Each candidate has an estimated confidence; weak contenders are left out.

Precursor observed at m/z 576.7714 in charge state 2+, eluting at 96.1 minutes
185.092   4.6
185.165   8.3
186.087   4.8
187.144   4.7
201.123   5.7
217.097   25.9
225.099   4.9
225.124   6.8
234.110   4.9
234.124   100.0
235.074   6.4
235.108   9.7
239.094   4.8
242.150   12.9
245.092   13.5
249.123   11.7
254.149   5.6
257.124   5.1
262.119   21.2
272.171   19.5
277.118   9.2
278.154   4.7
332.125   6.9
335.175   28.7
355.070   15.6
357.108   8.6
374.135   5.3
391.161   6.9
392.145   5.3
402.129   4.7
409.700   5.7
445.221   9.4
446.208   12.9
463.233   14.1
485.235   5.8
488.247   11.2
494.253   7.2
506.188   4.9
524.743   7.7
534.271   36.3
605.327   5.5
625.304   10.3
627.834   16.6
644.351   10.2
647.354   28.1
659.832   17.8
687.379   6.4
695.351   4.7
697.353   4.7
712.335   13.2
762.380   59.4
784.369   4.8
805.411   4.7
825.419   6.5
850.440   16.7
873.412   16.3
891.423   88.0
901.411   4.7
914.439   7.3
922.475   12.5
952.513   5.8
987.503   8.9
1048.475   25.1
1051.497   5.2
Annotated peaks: QG internal at 186.09, a2 at 234.12, b2-NH3 at 245.09, FE-CO internal at 249.12, AQG internal at 257.12, b2 at 262.12, FE internal at 277.12, y2 at 278.15, y3 at 335.18, b3-NH3 at 374.14, b3 at 391.16, FED internal at 392.15, y4-H2O at 445.22, y4 at 463.23, b4 at 506.19, y5 at 534.27, y6 at 647.35, y7 at 762.38, y8-H2O at 873.41, y8 at 891.42
Best candidate: NFEDLAQGMK - 99%
PTMs: none
Formula: C49H77N13O17S
Precursor mass error: +0.1 ppm
Organism: Chlorobaculum tepidum
Measured neutral mass: 1151.528 Da
Stretches of unproven order: N1-F2, M9-K10

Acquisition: The sample was obtained from Chlorobaculum tepidum TLS. Sample conditions: material: whole cell lysate; time: 40 hours post incubation. The digest was prepared with trypsin. Precursors were fragmented using HCD.